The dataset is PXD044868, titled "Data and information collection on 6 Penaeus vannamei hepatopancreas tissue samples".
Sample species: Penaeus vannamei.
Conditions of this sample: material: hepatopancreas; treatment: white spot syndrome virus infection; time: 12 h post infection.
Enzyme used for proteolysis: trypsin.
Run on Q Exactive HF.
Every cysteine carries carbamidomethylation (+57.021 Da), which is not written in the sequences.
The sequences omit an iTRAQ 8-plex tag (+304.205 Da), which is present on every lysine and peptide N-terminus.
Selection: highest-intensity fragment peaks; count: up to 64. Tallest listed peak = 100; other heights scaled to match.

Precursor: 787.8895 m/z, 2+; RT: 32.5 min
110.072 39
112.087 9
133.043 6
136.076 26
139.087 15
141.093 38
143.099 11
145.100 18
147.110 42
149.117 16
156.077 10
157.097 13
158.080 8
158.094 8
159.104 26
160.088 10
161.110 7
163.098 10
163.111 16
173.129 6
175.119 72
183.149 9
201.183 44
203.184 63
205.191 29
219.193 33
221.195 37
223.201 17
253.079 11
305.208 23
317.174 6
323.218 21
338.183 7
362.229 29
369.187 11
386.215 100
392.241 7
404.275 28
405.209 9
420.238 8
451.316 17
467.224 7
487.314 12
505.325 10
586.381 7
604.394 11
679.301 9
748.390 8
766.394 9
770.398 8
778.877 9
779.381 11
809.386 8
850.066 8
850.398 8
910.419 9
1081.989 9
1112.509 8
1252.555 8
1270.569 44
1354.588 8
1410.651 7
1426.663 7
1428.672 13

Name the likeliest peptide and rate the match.
GTW(+15.99)TFQETER
Chance of being right: 90%

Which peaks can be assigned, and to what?
y1	175.119
y3	405.209
y6	809.386
y7	910.419
y8	1112.509
b1	362.229
b4	766.394
y1-NH3	158.094
b4-H2O	748.390
prec-H2O^2+	778.877
prec-NH3^2+	779.381
immonium R-NH3	112.087